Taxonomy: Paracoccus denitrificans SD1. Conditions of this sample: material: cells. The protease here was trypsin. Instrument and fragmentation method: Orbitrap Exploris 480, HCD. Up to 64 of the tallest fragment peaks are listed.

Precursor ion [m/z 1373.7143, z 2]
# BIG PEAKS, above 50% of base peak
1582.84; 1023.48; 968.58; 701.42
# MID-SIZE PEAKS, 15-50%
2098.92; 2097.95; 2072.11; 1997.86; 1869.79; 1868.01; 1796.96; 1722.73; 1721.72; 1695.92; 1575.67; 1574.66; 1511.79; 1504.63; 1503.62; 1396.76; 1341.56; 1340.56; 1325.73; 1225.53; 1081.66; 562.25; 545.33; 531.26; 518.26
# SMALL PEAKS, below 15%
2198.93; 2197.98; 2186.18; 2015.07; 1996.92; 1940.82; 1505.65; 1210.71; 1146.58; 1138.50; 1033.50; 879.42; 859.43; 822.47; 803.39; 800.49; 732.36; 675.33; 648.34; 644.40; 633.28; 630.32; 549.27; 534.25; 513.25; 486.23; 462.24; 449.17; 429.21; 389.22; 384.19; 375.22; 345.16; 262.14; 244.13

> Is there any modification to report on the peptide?
No, none to report.

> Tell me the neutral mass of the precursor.
Result 2745.414 Da; calc: (m/z − 1.00728) × 2.

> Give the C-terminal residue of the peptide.
Lysine [K].

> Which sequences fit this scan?
  LDEGFLGFATIADADELPAVGVGLIDK [very high]

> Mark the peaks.
262.14 → y2+
375.22 → y3+
545.33 → y5+
644.40 → y6+
701.42 → y7+
800.49 → y8+
968.58 → y10+
1081.66 → y11+
1210.71 → y12+
1325.73 → y13+
1396.76 → y14+
1511.79 → y15+
1582.84 → y16+
1695.92 → y17+
1796.96 → y18+
1868.01 → y19+
2015.07 → y20+
2072.11 → y21+
562.25 → b5+
675.33 → b6+
732.36 → b7+
879.42 → b8+
244.13 → y2-H2O+
1033.50 → b10-H2O+
1146.58 → b11-H2O+
534.25 → a5+
389.22 → LGFA internal
449.17 → DEGF internal

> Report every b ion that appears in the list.
b5, b6, b7 and b8.

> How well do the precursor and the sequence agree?
The error is +1.0 ppm relative to the theoretical m/z of 1373.7129.

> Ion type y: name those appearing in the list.
y2, y3, y5, y6, y7, y8, y10, y11, y12, y13, y14, y15, y16, y17, y18, y19, y20 and y21.